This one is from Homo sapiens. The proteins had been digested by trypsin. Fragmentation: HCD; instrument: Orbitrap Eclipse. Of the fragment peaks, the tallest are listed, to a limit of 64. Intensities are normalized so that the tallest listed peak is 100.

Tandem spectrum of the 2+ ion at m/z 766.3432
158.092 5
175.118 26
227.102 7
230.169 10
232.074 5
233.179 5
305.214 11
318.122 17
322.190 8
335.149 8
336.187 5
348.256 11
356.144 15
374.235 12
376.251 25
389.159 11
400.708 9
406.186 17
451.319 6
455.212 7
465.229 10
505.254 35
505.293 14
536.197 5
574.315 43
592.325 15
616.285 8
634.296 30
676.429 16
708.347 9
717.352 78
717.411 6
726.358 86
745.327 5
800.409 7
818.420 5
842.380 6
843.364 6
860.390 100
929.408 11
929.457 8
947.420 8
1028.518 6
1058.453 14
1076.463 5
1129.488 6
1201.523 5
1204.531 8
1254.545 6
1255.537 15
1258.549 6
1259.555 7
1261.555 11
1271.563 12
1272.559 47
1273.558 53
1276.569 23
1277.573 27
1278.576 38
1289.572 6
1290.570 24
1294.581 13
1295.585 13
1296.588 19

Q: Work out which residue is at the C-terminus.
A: The residue is arginine (R).

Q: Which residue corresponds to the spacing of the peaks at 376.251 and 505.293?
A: The gap amounts to 129.042; the matching residue is glutamate (E) at residue mass 129.043.

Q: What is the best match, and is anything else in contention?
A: (+304.21)-AES(+79.97)PEEVAC(+57.02)R
Match probability: 0.99
Alternative assignments: -

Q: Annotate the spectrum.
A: y1-NH3+ at 158.092 | y1+ at 175.118 | int(PE) at 227.102 | int(AC(+57.02)) at 232.074 | cleaved tag at 305.214 | y2-NH3+ at 318.122 | y2+ at 335.149 | a1+ at 348.256 | int(PEE) at 356.144 | b1+ at 376.251 | y3-NH3+ at 389.159 | y3+ at 406.186 | int(PEEV) at 455.212 | y4+ at 505.254 | b2+ at 505.293 | b3-H3PO4+ at 574.315 | y5-H2O+ at 616.285 | y5+ at 634.296 | prec-H3PO4++ at 717.352 | y6-H2O+ at 745.327 | b5-H3PO4+ at 800.409 | y7-H2O+ at 842.380 | y7-NH3+ at 843.364 | y7+ at 860.390 | y8-H3PO4+ at 929.408 | b6-H3PO4+ at 929.457 | b7-H3PO4+ at 1028.518 | y9-H3PO4+ at 1058.453

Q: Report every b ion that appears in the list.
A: b1 and b2.

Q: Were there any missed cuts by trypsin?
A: No missed cleavages.

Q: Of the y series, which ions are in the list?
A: y1, y2, y3, y4, y5 and y7.

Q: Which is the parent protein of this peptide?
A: E3 ubiquitin-protein ligase HUWE1 (HUWE1, Q7Z6Z7), residues 1393 to 1402.